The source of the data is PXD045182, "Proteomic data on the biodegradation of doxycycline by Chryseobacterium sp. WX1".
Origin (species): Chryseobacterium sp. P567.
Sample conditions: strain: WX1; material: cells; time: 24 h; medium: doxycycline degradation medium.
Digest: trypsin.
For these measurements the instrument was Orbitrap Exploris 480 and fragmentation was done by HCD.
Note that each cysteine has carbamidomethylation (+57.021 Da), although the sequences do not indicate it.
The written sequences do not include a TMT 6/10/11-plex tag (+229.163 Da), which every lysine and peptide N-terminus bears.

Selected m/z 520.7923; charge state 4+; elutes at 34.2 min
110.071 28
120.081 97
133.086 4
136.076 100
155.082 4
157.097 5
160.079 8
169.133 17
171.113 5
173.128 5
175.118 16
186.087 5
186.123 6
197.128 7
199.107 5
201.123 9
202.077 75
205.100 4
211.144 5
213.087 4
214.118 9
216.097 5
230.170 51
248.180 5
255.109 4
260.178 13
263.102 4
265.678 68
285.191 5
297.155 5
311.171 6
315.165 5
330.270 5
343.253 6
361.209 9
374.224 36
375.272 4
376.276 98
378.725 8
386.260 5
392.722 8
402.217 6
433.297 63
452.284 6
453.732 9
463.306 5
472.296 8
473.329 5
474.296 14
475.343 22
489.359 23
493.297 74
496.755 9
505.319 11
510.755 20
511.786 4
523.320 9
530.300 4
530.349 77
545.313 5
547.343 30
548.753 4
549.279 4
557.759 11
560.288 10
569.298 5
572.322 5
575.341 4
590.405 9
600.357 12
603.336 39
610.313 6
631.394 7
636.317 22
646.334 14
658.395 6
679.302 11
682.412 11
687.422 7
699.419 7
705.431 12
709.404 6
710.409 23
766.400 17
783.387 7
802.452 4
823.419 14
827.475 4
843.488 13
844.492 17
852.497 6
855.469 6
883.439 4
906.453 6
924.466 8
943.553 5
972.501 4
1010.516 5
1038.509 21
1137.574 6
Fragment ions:
136.076,imm(Y)
214.118,int(VGG)
230.170,cleaved tag
265.678,y3 2+
297.155,int(TNV-H2O)
315.165,int(TNV)
361.209,b1
376.276,y1
433.297,y2
472.296,y8 2+
474.296,b2
530.349,y3
575.341,a3
603.336,b3
631.394,y4
766.400,b4
823.419,b5
827.475,y7-NH3
906.453,b6-H2O
924.466,b6
1010.516,a7
1038.509,b7
1137.574,b8
Top candidate: MIEYGTNVVGGVTPGK (99%)
Modified residues: only the fixed ones | Chemical formula: C87[13C]8H156N20[15N]2O27S | Matched intensity: 41% | Cleavages seen: 12 of 15 | Precursor neutral mass: 2079.140 Da | Residues whose order the peaks leave open: V9-V12